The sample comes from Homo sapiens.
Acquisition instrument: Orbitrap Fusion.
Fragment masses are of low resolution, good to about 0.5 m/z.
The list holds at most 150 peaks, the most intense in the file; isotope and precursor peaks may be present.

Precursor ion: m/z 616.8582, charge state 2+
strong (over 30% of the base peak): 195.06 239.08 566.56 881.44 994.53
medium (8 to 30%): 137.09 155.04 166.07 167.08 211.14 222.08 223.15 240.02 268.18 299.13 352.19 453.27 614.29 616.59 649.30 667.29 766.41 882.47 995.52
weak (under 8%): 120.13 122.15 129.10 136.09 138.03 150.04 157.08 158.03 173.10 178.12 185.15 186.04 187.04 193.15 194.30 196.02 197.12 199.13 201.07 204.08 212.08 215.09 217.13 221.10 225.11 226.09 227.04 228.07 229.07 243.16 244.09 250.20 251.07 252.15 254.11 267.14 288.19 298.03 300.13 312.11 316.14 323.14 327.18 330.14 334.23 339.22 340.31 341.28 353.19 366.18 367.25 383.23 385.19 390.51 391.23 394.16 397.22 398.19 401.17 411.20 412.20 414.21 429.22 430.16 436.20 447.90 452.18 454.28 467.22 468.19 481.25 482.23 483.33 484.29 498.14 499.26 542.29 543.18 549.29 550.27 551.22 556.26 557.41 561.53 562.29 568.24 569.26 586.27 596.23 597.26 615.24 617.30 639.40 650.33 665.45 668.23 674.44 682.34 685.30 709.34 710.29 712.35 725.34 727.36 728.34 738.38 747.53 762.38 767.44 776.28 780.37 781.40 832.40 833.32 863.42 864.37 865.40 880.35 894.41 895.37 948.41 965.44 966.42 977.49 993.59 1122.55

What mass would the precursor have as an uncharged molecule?
(m/z − 1.00728) × 2 = 1231.702 Da.

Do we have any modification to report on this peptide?
Yes (a heavy SILAC label on K11).

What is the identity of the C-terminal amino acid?
Lysine, i.e. K.

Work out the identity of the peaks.
y1 155.04 | y2 268.18 | y3 339.22 | y4 453.27 | y6 665.45 | y7 766.41 | y8 881.44 | y9 994.53 | b2 239.08 | b3 352.19 | b4 467.22 | b5 568.24 | b6 667.29 | b7 780.37 | b8 894.41 | b9 965.44 | y1-H2O 137.09 | y2-H2O 250.20 | y4-NH3 436.20 | y5-NH3 549.29 | b2-H2O 221.10 | b2-NH3 222.08 | b5-H2O 550.27 | b6-H2O 649.30 | b7-H2O 762.38 | b9-NH3 948.41 | a2 211.14 | y10++ or y5 566.56 | b3 M+1 353.19 | y4 M+1 454.28 | b4 M+1 468.19 | b5 M+1 569.26 | b6-H2O M+1 650.33 | b6 M+1 668.23 | y7 M+1 767.44 | b7 M+1 781.40 | y8 M+1 882.47 | b8 M+1 895.37 | b9 M+1 966.42 | y9 M+1 995.52

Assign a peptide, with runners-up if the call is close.
THIDTVINALK(+8)
Est. probability: 0.99

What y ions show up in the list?
y1, y2, y3, y4, y6, y7, y8 and y9.

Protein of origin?
AP-2 complex subunit alpha-1 (AP2A1, O95782), residues 368 to 378.